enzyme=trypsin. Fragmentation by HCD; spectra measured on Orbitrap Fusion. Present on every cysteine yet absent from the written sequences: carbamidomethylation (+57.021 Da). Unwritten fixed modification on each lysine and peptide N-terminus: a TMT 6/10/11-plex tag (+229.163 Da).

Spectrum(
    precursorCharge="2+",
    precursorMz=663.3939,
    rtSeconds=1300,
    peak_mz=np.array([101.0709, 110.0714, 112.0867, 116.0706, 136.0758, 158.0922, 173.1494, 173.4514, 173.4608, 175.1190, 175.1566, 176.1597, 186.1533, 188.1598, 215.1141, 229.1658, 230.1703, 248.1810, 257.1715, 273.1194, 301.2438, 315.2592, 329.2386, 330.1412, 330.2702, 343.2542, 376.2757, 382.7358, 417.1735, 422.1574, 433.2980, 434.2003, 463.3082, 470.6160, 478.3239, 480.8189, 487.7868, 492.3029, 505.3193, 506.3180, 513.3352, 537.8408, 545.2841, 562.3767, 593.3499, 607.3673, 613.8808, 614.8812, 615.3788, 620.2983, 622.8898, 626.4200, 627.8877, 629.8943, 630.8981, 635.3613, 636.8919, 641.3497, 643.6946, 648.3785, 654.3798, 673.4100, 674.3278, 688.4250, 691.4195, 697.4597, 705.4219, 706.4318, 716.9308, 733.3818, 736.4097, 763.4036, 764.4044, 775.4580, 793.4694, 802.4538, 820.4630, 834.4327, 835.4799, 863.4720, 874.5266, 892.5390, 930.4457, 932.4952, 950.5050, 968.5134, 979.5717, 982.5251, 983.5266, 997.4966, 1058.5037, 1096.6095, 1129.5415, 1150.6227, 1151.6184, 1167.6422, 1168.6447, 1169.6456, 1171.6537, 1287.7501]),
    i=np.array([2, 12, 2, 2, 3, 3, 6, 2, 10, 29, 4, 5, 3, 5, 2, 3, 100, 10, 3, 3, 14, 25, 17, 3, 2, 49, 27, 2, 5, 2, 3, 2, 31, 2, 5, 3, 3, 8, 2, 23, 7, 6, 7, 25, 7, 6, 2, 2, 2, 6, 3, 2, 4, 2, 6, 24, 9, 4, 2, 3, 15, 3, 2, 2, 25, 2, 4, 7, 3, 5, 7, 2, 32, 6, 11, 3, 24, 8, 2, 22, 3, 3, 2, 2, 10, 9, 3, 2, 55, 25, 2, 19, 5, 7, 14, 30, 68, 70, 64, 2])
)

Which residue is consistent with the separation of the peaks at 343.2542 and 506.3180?
The difference is 163.0638, which corresponds to tyrosine (Y), residue mass 163.0633.

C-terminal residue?
Lysine, i.e. K.

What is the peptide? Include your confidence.
LYEEVSK
Conf.: fairly high, 90%

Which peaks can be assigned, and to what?
mz,ion
230.1703,whole tag
983.5266,y6+
343.2542,b1+
764.4044,b4+
463.3082,y2+
376.2757,y1+
562.3767,y3+
315.2592,a1+
691.4195,y4+
635.3613,b3+
820.4630,y5+
506.3180,b2+
863.4720,b5+
654.3798,precursor-H2O++
950.5050,b6+
736.4097,a4+
607.3673,a3+
478.3239,a2+
136.0758,imm(Y)
673.4100,y4-H2O+
802.4538,y5-H2O+
835.4799,a5+
422.1574,int YEE
932.4952,b6-H2O+
Probable second peptide in the scan: VYTLSVSGDR [z=2] - y1+ 175.1190, y4+ 434.2003, b2+ 492.3029, b3+ 593.3499, y6+ 620.2983, b4+ 706.4318, y7+ 733.3818, b5+ 793.4694, y8+ 834.4327, b6+ 892.5390, b7+ 979.5717, y9+ 997.4966, b9+ 1151.6184